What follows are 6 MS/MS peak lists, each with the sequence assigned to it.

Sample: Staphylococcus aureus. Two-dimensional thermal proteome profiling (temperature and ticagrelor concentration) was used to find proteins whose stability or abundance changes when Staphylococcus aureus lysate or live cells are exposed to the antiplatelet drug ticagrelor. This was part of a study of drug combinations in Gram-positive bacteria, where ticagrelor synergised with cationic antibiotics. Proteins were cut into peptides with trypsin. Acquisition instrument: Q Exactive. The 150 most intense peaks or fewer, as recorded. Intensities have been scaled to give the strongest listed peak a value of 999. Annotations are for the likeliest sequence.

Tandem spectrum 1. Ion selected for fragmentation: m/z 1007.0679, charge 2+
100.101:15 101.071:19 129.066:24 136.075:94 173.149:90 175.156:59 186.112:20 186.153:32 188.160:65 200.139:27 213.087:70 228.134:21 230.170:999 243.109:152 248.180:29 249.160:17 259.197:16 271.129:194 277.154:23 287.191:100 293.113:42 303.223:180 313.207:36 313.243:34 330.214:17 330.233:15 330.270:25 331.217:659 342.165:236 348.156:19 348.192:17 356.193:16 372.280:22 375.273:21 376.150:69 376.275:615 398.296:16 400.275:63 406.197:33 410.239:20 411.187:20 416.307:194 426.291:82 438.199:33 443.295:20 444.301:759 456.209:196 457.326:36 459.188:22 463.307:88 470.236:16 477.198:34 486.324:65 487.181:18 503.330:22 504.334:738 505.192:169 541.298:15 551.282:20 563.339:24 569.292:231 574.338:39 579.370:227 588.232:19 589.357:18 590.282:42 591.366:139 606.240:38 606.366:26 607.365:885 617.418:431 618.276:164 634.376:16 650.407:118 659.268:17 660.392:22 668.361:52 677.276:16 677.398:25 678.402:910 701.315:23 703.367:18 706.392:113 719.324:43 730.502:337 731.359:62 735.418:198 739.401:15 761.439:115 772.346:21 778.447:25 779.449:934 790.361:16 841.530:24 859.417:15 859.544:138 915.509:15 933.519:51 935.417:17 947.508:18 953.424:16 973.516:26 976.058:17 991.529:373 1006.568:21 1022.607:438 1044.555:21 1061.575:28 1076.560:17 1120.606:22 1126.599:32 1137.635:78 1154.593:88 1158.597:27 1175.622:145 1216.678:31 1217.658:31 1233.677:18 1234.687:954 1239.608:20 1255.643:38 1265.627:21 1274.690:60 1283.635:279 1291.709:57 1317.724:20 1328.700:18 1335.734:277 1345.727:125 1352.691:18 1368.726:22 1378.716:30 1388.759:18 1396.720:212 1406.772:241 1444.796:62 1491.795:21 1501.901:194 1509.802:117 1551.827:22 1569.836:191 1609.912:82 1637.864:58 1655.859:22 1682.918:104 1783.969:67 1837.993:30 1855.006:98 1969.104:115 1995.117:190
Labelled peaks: 230.170 is intact tag, 1234.687 is y(8), 779.449 is b(5), 678.402 is b(4), 607.365 is b(3), 444.301 is b(2), 504.334 is y(2), 331.217 is b(1), 376.275 is y(1), 1022.607 is y(6), 617.418 is y(3), 991.529 is b(7), 730.502 is y(4), 1283.635 is b(9), 1335.734 is y(9), 1406.772 is y(10), 579.370 is a(3), 1396.720 is b(10), 416.307 is a(2), 1569.836 is y(11), 303.223 is a(1), 505.192 is int. PDYE, 618.276 is int. PDYEL, 859.544 is y(5), 650.407 is a(4), 1509.802 is b(11), 761.439 is b(5)-H2O, 1682.918 is y(12), 136.075 is Imm-Y, 1154.593 is b(8), 426.291 is b(2)-H2O, 1137.635 is y(7), 213.087 is int. PD, 376.150 is int. PDY, 486.324 is y(2)-H2O, 731.359 is int. PDYELI, 1637.864 is b(12), 293.113 is int. YE, 1255.643 is a(9), 477.198 is int. TPDY, 406.197 is int. YEL, 1126.599 is a(8), 1217.658 is y(8)-NH3, 1216.678 is y(8)-H2O, 1378.716 is b(10)-H2O, 973.516 is b(7)-H2O, 841.530 is y(5)-H2O, 277.154 is int. LY, 1120.606 is y(7)-NH3, 1368.726 is a(10), 660.392 is b(4)-H2O, 1551.827 is y(11)-H2O, 1491.795 is b(11)-H2O, 1265.627 is b(9)-H2O, 1317.724 is y(9)-H2O, 101.071 is Imm-Q, 589.357 is b(3)-H2O, 1388.759 is y(10)-H2O, 249.160 is int. LY-CO, 348.192 is int. LYA
Proposed peptide: (tmt)-TLYATPDYELIQK(tmt)
Chance of being right: 99%
Modifications: a TMT 6/10/11-plex tag on the N-terminus and a TMT 6/10/11-plex tag on K13
Bond coverage: 12 of 12
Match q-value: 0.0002
Precursor neutral mass: 2012.121 Da

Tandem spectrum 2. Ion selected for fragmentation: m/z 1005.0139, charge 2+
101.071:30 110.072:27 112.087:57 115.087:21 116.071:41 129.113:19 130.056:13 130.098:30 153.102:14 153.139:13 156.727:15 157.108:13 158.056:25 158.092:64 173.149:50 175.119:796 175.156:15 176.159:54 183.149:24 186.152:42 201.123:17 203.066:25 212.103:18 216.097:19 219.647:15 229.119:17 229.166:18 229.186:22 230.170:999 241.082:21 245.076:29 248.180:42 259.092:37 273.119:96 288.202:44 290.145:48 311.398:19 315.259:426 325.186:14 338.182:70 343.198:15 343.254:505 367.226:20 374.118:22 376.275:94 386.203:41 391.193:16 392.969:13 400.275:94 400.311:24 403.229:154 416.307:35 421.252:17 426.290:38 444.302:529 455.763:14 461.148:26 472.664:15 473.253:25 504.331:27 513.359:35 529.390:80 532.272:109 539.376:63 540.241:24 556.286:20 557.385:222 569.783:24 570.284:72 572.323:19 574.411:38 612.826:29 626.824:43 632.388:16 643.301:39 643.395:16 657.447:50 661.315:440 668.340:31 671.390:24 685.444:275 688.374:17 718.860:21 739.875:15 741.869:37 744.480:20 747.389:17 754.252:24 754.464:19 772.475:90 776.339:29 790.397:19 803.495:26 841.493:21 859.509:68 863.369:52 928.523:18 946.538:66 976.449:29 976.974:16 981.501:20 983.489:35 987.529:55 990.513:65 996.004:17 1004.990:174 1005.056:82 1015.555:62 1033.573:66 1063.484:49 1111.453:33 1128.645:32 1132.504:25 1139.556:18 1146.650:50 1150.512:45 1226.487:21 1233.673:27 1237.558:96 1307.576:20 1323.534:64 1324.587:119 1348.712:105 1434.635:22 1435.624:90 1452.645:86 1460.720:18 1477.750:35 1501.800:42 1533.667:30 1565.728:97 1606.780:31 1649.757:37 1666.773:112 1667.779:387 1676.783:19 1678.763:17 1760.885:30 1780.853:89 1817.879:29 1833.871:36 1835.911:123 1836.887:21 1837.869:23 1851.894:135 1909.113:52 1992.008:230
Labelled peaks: 230.170 is intact tag, 175.119 is y(1), 444.302 is b(2), 343.254 is b(1), 661.315 is y(5), 315.259 is a(1), 685.444 is b(4), 557.385 is b(3), 403.229 is y(3), 1324.587 is y(12), 1666.773 is y(15), 532.272 is y(4), 1348.712 is b(11), 1565.728 is y(14), 273.119 is y(2)-NH3, 1237.558 is y(11), 772.475 is b(5), 1435.624 is y(13)-NH3, 1452.645 is y(13), 529.390 is a(3), 859.509 is b(6), 946.538 is b(7), 1033.573 is b(8), 158.092 is y(1)-NH3, 539.376 is b(3)-H2O, 1015.555 is b(8)-H2O, 112.087 is Imm-R-NH3, 863.369 is y(7), 657.447 is a(4), 1146.650 is b(9), 1063.484 is y(9), 290.145 is y(2), 1150.512 is y(10), 386.203 is y(3)-NH3, 643.301 is y(5)-H2O, 426.290 is b(2)-H2O, 1649.757 is y(15)-NH3, 259.092 is int. EE, 416.307 is a(2), 1477.750 is b(12), 1128.645 is b(9)-H2O, 101.071 is Imm-Q, 1817.879 is b(15)-NH3, 776.339 is y(6), 976.449 is y(8), 245.076 is int. DE, 461.148 is int. SDEE, 203.066 is int. SD, 1132.504 is y(10)-H2O, 1434.635 is y(13)-H2O, 374.118 is int. DEE, 841.493 is b(6)-H2O, 241.082 is int. EE-H2O, 744.480 is a(5), 216.097 is int. QS, 754.464 is b(5)-H2O, 129.113 is Imm-R, 1460.720 is b(12)-NH3, 928.523 is b(7)-H2O, 201.123 is int. SL, 996.004 is prec-H2O++, 229.119 is int. ID, 343.198 is int. TIQ, 325.186 is int. TIQ-H2O, 157.108 is y(1)-H2O
Proposed peptide: (tmt)-ITIQSSSSLSDEEIDR
Chance of being right: 99%
Modifications: a TMT 6/10/11-plex tag on the N-terminus
Bond coverage: 15 of 15
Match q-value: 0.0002
Precursor neutral mass: 2008.013 Da

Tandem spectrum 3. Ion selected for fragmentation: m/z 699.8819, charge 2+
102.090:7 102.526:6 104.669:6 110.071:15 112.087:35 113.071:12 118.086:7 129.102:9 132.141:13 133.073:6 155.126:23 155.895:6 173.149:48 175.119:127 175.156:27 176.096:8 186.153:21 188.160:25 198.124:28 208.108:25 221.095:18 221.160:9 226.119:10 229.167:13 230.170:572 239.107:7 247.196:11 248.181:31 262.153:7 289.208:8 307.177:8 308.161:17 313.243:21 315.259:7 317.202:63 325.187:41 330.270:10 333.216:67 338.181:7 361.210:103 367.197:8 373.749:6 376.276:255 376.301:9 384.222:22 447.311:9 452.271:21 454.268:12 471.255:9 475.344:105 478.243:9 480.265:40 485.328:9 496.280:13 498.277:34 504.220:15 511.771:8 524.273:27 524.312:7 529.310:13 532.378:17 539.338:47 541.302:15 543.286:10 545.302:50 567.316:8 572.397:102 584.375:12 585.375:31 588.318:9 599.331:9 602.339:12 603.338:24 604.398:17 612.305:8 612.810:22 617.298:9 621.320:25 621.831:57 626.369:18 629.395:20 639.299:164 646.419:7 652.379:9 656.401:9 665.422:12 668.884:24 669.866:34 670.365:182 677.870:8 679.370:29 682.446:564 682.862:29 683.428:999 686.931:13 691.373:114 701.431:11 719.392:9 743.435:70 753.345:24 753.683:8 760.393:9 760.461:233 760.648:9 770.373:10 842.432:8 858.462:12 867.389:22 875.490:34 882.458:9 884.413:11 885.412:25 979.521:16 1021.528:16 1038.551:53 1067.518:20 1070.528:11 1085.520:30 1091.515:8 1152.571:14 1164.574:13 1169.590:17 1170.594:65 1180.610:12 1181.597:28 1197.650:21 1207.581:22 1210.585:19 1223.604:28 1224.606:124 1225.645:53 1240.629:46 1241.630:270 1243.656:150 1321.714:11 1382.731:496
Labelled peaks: 230.170 is intact tag, 760.461 is y(4), 639.299 is b(3), 175.119 is y(1), 691.373 is prec-NH3++, 361.210 is b(1), 743.435 is y(4)-NH3, 333.216 is a(1), 1038.551 is y(6), 112.087 is Imm-R-NH3, 875.490 is y(5), 524.273 is b(2), 753.345 is b(4), 867.389 is b(5), 629.395 is y(3)-NH3, 532.378 is y(2), 1021.528 is y(6)-NH3, 496.280 is a(2), 858.462 is y(5)-NH3, 646.419 is y(3)
Proposed peptide: (tmt)-MYDNNK(tmt)R
Chance of being right: 99%
Modifications: a TMT 6/10/11-plex tag on the N-terminus and a TMT 6/10/11-plex tag on K6
Bond coverage: 6 of 6
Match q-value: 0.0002
Precursor neutral mass: 1397.749 Da

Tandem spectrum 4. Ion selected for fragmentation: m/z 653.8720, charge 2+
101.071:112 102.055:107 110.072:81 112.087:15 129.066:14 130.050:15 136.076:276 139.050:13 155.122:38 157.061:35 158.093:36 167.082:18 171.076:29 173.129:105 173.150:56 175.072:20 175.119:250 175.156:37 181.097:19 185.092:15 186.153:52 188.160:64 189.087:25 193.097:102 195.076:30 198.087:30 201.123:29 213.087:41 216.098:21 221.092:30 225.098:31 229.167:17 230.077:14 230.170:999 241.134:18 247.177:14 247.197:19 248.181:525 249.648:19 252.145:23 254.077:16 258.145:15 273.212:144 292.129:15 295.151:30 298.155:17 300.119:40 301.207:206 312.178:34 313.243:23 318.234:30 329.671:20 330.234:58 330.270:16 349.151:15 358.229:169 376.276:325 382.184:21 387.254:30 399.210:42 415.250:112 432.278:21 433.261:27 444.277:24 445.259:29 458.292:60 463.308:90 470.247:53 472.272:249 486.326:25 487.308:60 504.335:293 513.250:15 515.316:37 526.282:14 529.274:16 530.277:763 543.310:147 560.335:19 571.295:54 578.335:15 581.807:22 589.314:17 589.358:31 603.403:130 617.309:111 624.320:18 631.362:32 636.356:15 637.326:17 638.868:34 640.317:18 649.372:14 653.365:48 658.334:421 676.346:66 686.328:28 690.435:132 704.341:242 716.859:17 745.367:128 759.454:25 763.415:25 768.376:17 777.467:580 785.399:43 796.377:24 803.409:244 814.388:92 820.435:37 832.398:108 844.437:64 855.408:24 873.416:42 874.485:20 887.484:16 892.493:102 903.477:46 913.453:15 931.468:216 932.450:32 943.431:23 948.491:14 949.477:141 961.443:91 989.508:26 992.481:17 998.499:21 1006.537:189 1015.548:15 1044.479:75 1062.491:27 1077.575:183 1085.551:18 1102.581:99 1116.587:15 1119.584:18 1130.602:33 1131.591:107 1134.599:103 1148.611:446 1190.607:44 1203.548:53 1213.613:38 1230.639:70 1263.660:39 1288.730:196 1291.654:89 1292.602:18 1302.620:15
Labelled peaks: 230.170 is intact tag, 530.277 is b(3), 777.467 is y(5), 376.276 is y(1), 504.335 is y(2), 803.409 is b(6), 704.341 is b(5), 931.468 is b(7), 301.207 is b(1), 1006.537 is y(7), 273.212 is a(1), 690.435 is y(4), 603.403 is y(3), 101.071 is Imm-Q, 415.250 is b(2), 617.309 is b(4), 892.493 is y(6), 676.346 is a(5), 487.308 is y(2)-NH3, 903.477 is a(7), 785.399 is b(6)-H2O, 387.254 is a(2), 686.328 is b(5)-H2O, 989.508 is y(7)-NH3, 486.326 is y(2)-H2O, 759.454 is y(5)-H2O, 874.485 is y(6)-H2O, 589.314 is a(4), 513.250 is b(3)-NH3, 913.453 is b(7)-H2O
Proposed peptide: (tmt)-ANDSSVQK(tmt)
Chance of being right: 99%
Modifications: a TMT 6/10/11-plex tag on the N-terminus and a TMT 6/10/11-plex tag on K8
Bond coverage: 7 of 7
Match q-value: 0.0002
Precursor neutral mass: 1305.729 Da

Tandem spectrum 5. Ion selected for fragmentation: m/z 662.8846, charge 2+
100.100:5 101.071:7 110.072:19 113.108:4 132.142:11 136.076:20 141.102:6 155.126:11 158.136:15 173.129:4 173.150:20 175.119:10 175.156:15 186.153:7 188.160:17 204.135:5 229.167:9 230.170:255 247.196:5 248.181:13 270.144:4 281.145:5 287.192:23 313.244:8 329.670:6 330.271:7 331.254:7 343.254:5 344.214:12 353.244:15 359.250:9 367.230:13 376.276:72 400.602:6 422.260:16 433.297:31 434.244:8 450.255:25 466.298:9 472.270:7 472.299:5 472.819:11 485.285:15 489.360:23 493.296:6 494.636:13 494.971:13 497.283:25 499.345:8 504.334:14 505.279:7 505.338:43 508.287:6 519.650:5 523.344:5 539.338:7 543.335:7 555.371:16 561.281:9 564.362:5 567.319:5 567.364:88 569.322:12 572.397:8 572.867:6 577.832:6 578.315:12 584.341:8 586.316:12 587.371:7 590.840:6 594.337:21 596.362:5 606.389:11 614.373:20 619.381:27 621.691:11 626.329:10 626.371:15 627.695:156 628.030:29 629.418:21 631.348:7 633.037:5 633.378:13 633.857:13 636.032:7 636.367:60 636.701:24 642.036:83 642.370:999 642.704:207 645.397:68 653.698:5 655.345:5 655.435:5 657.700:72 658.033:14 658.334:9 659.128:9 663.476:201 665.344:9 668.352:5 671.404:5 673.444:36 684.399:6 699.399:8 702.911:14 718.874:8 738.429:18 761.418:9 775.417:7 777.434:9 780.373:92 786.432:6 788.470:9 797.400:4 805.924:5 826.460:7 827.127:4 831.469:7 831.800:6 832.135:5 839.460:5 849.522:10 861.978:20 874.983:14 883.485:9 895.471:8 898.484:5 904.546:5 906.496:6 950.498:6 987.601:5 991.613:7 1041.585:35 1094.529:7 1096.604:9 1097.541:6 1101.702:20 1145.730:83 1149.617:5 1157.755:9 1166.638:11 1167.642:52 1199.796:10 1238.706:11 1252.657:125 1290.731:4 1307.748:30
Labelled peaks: 230.170 is intact tag, 376.276 is y(1), 136.076 is Imm-Y, 626.371 is y(3), 344.214 is b(1), 586.316 is b(3), 359.250 is y(1)-NH3, 699.399 is b(4), 472.270 is b(2), 101.071 is Imm-Q, 539.338 is y(2), 786.432 is b(5), 671.404 is a(4)
Proposed peptide: (tmt)-NQNISYK(tmt)
Chance of being right: 90%
Modifications: a TMT 6/10/11-plex tag on the N-terminus and a TMT 6/10/11-plex tag on K7
Bond coverage: 6 of 6
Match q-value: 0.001
Precursor neutral mass: 1323.755 Da

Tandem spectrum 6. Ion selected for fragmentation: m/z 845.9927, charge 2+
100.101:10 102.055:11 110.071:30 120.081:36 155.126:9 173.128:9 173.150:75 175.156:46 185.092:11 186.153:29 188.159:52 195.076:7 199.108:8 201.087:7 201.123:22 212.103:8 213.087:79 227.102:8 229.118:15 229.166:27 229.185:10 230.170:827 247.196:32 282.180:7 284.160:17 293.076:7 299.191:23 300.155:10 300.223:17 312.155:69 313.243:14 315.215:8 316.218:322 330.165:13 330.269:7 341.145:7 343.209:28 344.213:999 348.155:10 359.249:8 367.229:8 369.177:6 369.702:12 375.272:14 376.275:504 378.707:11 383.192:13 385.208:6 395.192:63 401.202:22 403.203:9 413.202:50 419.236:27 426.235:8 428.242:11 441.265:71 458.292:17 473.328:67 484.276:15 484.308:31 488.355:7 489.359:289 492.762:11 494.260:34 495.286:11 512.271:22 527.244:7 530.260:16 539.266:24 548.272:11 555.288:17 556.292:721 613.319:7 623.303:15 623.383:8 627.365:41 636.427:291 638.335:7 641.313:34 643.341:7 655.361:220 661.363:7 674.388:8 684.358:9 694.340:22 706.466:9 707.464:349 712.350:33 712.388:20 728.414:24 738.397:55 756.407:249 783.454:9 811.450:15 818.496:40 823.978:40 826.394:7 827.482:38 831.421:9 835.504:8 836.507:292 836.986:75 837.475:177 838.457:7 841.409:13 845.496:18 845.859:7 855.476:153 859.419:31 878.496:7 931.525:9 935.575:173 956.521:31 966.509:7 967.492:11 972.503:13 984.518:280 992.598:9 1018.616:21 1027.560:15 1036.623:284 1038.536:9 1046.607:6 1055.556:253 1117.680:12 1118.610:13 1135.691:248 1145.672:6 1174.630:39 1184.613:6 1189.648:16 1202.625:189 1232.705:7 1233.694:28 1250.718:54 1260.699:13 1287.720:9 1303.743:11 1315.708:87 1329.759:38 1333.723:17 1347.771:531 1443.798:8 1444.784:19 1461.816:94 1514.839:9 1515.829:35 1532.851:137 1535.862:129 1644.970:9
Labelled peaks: 344.213 is b(1), 230.170 is intact tag, 556.292 is b(3), 1347.771 is y(10), 376.275 is y(1), 707.464 is y(4), 316.218 is a(1), 836.507 is y(5), 636.427 is y(3), 489.359 is y(2), 1036.623 is y(7), 984.518 is b(7), 1055.556 is b(8), 756.407 is b(5), 1135.691 is y(8), 655.361 is b(4), 1202.625 is b(9), 837.475 is prec-NH3++, 935.575 is y(6), 855.476 is b(6), 1315.708 is b(10), 213.087 is int. PD, 836.986 is prec-H2O++, 441.265 is b(2), 312.155 is int. PDV, 738.397 is b(5)-H2O, 1250.718 is y(9), 413.202 is int. PDVT, 627.365 is a(4), 818.496 is y(5)-H2O, 1174.630 is a(9), 827.482 is a(6), 1329.759 is y(10)-H2O, 120.081 is Imm-F, 641.313 is int. PDVTVE, 956.521 is a(7), 1233.694 is y(9)-NH3, 728.414 is a(5), 539.266 is b(3)-NH3, 512.271 is int. PDVTV, 401.202 is int. TVEA, 201.123 is int. VT, 1018.616 is y(7)-H2O, 229.118 is int. VE, 1027.560 is a(8), 330.165 is int. TVE, 1117.680 is y(8)-H2O, 967.492 is b(7)-NH3, 102.055 is Imm-E, 185.092 is int. PD-CO, 348.155 is int. EAF, 300.155 is int. VEA, 1287.720 is a(10), 173.128 is int. VT-CO, 1038.536 is b(8)-NH3, 359.249 is y(1)-NH3, 674.388 is y(10)++, 838.457 is b(6)-NH3, 966.509 is b(7)-H2O, 201.087 is int. EA, 638.335 is b(4)-NH3, 1232.705 is y(9)-H2O, 1184.613 is b(9)-H2O
Proposed peptide: (tmt)-NPDVTVEAFLK(tmt)
Chance of being right: 99%
Modifications: a TMT 6/10/11-plex tag on the N-terminus and a TMT 6/10/11-plex tag on K11
Bond coverage: 10 of 10
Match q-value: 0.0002
Precursor neutral mass: 1689.971 Da